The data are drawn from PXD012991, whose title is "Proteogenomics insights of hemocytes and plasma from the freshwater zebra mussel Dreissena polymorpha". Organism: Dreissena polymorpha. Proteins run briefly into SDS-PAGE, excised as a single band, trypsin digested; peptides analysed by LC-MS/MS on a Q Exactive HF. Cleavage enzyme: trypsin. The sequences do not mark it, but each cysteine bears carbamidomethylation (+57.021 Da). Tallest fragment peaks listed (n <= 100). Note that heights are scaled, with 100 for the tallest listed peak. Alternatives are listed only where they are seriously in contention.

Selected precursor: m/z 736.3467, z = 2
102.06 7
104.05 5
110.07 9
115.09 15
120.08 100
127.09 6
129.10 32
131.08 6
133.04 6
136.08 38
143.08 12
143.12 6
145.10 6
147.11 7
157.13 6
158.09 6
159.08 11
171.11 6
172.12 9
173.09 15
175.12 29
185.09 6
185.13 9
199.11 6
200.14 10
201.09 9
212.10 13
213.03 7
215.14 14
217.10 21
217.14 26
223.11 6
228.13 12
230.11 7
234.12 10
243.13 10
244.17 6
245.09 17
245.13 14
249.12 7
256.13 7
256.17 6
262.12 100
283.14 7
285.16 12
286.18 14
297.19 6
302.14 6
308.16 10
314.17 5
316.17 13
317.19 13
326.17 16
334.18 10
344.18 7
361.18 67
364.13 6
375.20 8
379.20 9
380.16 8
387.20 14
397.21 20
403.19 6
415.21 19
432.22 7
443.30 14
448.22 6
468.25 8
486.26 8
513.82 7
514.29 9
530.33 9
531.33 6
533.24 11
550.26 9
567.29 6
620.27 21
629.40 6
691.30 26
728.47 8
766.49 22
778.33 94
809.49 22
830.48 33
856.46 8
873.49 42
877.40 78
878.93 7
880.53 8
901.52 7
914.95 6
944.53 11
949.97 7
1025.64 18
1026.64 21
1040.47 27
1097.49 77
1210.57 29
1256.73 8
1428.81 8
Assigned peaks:
y1+ +R 175.12
y3+ +GE 361.18
y5+ +GD 533.24
y6+ +S 620.27
y7+ +A 691.30
y8+ +S 778.33
y9+ +V 877.40
y10+ +Y 1040.47
y11+ +G 1097.49
y12+ +L 1210.57
b2+ +FN 262.12
b3+ +L 375.20
b4+ +G 432.22
y1-NH3+ 158.09
b2-NH3+ 245.09
a2+ 234.12
internal SA-CO 131.08
internal LG-CO 143.12
internal SA 159.08
internal LG 171.11
internal NL-CO 200.14
internal NL 228.13
internal NLG 285.16
internal LGY 334.18
internal NLGY 448.22
imm(E) 102.06
imm(F) 120.08
imm(Y) 136.08
Proposed sequence: FNLGYVSASGDGER
Match confidence: 99%
Modified residues: none | Elemental formula: C63H94N18O23 | Error: +3.3 ppm | Matched intensity: 51% | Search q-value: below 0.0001 | Protein match: threonine--tRNA ligase (DPMN_048285, A0A9D4DAY6) | Observed mass: 1470.679 Da | Order not fixed by the main ion series: F1-N2, G10-D11, G12-E13